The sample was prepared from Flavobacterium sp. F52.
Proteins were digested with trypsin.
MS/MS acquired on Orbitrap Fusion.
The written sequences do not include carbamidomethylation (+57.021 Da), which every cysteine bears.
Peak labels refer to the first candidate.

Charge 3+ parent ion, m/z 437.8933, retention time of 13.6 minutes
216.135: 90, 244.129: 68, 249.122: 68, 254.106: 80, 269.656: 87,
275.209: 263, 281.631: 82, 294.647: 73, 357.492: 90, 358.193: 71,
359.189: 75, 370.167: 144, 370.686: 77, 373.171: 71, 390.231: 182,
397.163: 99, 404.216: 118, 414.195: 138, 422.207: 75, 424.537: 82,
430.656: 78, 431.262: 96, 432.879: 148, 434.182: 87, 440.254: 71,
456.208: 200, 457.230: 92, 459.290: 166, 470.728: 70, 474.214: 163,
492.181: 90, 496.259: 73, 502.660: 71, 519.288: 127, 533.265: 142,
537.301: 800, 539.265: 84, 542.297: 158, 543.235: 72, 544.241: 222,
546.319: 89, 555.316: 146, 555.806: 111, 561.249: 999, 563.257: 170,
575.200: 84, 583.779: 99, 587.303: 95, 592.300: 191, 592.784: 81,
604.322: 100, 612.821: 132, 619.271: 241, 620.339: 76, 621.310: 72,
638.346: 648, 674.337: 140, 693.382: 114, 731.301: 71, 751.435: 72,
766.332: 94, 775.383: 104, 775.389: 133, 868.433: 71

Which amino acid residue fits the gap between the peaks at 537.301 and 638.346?
The gap is 101.045, which matches threonine (T), residue mass 101.048.

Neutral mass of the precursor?
The m/z less the proton mass (1.00728), all multiplied by 3, is 1310.658 Da.

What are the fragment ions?
* 275.21 = y2+ +KK
* 390.23 = y3+ +D
* 537.30 = y4+ +F
* 638.35 = y5+ +T
* 751.44 = y6+ +I
* 555.32 = y9++ +KTE
* 612.82 = y10++ +D
* 561.25 = b5+
* 674.34 = b6+ +I
* 775.38 = b7+ +T
* 519.29 = y4-H2O+
* 620.34 = y5-H2O+
* 546.32 = y9-H2O++
* 604.32 = y10-NH3++
* 414.20 = b4-H2O+
* 543.24 = b5-H2O+
* 216.14 = int. DK-CO
* 244.13 = int. DK
* 249.12 = int. TF

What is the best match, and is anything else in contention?
* SDKTEITFDKK - strong, 90%